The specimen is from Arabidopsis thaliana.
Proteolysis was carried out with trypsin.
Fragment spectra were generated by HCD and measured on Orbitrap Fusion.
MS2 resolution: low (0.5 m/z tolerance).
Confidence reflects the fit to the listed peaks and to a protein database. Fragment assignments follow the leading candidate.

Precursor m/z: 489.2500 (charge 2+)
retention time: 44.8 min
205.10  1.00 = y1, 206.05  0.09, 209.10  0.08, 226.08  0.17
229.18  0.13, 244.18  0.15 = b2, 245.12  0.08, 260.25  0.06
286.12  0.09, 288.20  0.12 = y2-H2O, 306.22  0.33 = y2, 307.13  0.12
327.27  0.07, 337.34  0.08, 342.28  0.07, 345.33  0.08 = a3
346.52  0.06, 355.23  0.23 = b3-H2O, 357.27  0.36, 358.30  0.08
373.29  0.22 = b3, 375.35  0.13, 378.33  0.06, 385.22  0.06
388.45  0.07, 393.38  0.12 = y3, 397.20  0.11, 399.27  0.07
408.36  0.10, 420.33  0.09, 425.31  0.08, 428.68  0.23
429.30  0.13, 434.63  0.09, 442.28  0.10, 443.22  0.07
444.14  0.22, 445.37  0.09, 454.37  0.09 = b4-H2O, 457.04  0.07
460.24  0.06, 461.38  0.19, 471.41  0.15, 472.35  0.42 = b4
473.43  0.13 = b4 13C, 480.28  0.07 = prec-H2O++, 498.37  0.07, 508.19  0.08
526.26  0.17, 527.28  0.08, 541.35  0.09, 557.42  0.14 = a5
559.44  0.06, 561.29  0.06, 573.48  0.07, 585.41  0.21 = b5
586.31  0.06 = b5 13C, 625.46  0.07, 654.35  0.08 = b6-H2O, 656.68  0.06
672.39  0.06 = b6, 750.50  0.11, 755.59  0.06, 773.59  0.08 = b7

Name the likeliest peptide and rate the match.
- DKEVISTW, probability 0.99

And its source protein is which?
Pyruvate kinase (At2g36580, Q9SJQ0), residues 208 to 215 (other genes whose proteins hold it: 6).